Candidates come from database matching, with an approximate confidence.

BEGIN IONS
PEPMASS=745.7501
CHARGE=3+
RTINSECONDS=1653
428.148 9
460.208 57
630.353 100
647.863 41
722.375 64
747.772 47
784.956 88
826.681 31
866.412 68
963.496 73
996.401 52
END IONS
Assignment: DLKEHVIKPVIPAQYLDEK, low, 60% or other, low, 40%
Fragment matches: b6 (722.375), b14^2 (784.956), y7 (866.412), y8 (963.496)

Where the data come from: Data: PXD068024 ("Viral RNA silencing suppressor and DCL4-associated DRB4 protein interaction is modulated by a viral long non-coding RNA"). Biological source: Nicotiana benthamiana. Sample details: material: leaf; treatment: TurboID-EYFP-p14 (bait); extract: streptavidin enrichment of biotinylated proteins; dose: 200 µM biotin; time: 40 h post-infiltration plus 6 h biotin; method: timsTOF Pro 2, DDA. enzyme=trypsin.